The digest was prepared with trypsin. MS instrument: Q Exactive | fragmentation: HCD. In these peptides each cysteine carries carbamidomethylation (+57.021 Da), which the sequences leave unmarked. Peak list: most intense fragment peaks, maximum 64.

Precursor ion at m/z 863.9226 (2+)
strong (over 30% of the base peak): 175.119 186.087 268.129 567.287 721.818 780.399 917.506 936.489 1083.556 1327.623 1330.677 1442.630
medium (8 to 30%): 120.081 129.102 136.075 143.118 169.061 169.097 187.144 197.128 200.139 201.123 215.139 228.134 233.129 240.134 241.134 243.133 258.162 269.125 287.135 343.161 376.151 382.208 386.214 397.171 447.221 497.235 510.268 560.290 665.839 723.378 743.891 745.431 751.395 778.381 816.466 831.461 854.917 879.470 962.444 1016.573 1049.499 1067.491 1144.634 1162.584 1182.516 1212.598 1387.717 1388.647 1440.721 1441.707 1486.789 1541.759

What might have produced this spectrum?
GQTLDEFGVGGVGSTFR
ID confidence: 99%

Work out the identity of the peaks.
  120.08 imm F
  169.06 b2-NH3
  175.12 y1
  186.09 b2
  187.14 int(TL-CO)
  197.13 int(TL-H2O)
  215.14 int(TL)
  269.13 b3-H2O
  287.14 b3
  382.21 b4-H2O
  497.24 b5-H2O
  510.27 y4
  567.29 y5
  723.38 y7
  780.40 y8
  854.92 prec-H2O²⁺
  879.47 y9
  936.49 y10
  1083.56 y11
  1212.60 y12
  1327.62 y13
  1440.72 y14
  1541.76 y15

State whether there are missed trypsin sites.
Zero.